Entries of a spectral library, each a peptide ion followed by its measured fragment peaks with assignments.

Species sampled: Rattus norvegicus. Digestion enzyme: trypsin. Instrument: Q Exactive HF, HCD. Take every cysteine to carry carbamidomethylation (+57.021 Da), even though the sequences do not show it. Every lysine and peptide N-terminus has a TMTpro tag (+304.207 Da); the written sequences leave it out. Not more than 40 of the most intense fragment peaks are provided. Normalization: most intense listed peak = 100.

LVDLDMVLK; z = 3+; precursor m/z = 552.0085
120.081/27%
158.092/4%
158.100/3%
175.119/5%
183.149/7%
185.165/4%
201.123/8% (internal DL-CO)
203.121/6%
211.144/3%
219.080/3%
229.118/10% (internal DL)
230.170/31%
233.180/5%
304.029/5%
305.214/22% (intact tag)
322.187/7%
340.186/3%
344.145/4% (internal DLD)
388.288/6%
390.303/16% (a(1))
417.295/3%
418.298/61% (b(1))
450.316/4%
451.320/77% (y(1))
508.341/4%
517.367/26% (b(2))
534.357/3%
563.401/4%
564.404/62% (y(2))
586.388/11%
631.391/4%
632.394/67% (b(3))
661.366/8%
662.370/11%
663.472/7% (y(3))
745.478/7% (b(4))
859.502/7%
860.504/100% (b(5))
963.549/3% (a(6))
991.546/9% (b(6))
Estimated confidence: 99%

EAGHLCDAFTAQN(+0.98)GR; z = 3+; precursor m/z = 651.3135
120.081/5% (imm(F))
158.092/9% (y(1)-NH3)
167.093/6% (internal GH-CO)
173.092/3% (internal TA)
175.119/13% (y(1))
195.088/4% (internal GH)
209.895/4%
215.114/7% (y(2)-NH3)
230.170/4%
232.140/100% (y(2))
258.120/4%
266.125/4% (internal AGH)
276.065/7% (internal CD)
301.162/8%
329.157/5% (y(3)-H2O)
330.141/7% (y(3)-NH3)
336.193/48%
347.102/8% (internal CDA)
347.167/20% (y(3))
350.191/41% (b(4)++)
389.149/4% (internal LCD)
406.262/4% (a(1))
406.733/6% (b(5)++)
434.257/17% (b(1))
458.199/3% (y(4)-NH3)
486.748/3% (b(6)++)
505.294/18% (b(2))
534.321/4% (a(3))
544.262/20% (b(7)++)
546.263/6% (y(5))
562.315/88% (b(3))
579.780/6% (b(8)++)
647.311/9% (y(6))
671.380/12% (a(4))
699.374/16% (b(4))
794.379/7% (y(7))
865.416/11% (y(8))
980.443/5% (y(9))
1140.473/7% (y(10))
1253.558/4% (y(11))
Estimated confidence: 99%

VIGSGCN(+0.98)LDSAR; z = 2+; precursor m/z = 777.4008
120.081/9%
136.076/10%
158.093/18% (y(1)-NH3)
175.119/50% (y(1))
195.088/9%
211.024/19%
226.119/8%
229.130/7% (y(2)-NH3)
230.170/36%
233.180/9%
252.109/7%
304.023/10%
305.215/48% (intact tag)
333.188/85% (y(3))
376.162/7%
376.289/22% (a(1))
388.288/8%
390.304/9%
404.283/41% (b(1))
418.299/12%
433.273/13%
451.320/26%
471.279/7%
504.311/16%
513.786/14%
517.367/13% (b(2))
519.347/7%
561.300/100% (y(5))
630.321/18%
651.380/21%
676.326/11% (y(6))
718.442/15% (b(5))
764.464/9%
832.486/16%
993.500/6% (b(7))
1392.656/11%
1393.656/15%
1395.664/7%
1396.668/16%
1398.673/18%
Estimated confidence: 99%

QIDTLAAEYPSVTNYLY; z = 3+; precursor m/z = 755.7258
120.081/13%
136.076/100% (imm(Y))
143.082/9% (internal AA)
165.055/13%
167.082/18% (internal PS-H2O)
182.081/15% (y(1))
185.092/17% (internal PS)
199.071/7%
201.087/11% (internal AE)
216.098/20% (internal TN)
230.170/7%
249.160/7%
250.118/7%
266.150/17% (internal PSV-H2O)
284.160/10% (internal PSV)
295.165/7% (y(2))
305.214/10% (intact tag)
367.197/20%
372.714/17%
379.161/14% (internal TNY)
381.719/30%
385.208/9% (internal LAAE)
415.259/13%
429.256/27%
433.273/60% (b(1))
438.261/19%
451.320/20%
473.780/19%
546.357/26% (b(2))
594.357/9%
661.383/50% (b(3))
662.315/10% (internal PSVTNY)
718.405/7%
744.421/51% (b(4)-H2O)
762.432/85% (b(4))
857.505/7% (b(5)-H2O)
875.516/24% (b(5))
946.552/22% (b(6))
1017.590/11% (b(7))
1146.632/14% (b(8))
Estimated confidence: 99%

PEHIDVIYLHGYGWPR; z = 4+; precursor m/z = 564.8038
120.081/24%
136.076/26% (imm(Y))
140.082/5%
159.092/16% (imm(W))
175.119/13% (y(1))
187.108/11% (internal DV-CO)
195.088/8% (internal HG)
215.103/11% (internal DV)
223.155/6% (internal HI-CO)
229.118/6% (internal ID)
230.170/10%
249.160/5%
251.150/7% (internal HI)
255.145/26% (y(2)-NH3)
272.172/13% (y(2))
305.214/21% (intact tag)
320.691/6%
328.187/15% (internal IDV)
334.688/44% (b(3)++)
386.202/6%
391.230/6% (b(4)++)
434.257/7%
436.712/12% (y(7)++)
448.744/100% (b(5)++)
451.320/17%
452.283/6%
484.281/17%
498.278/32% (b(6)++)
503.315/15% (a(2))
515.273/11% (y(4))
531.310/65% (b(2))
554.820/8% (b(7)++)
634.337/11%
640.374/6% (a(3))
668.369/13% (b(3))
678.336/11% (y(5))
735.358/54% (y(6))
872.417/25% (y(7))
985.501/10% (y(8))
1148.564/9% (y(9))
Estimated confidence: 99%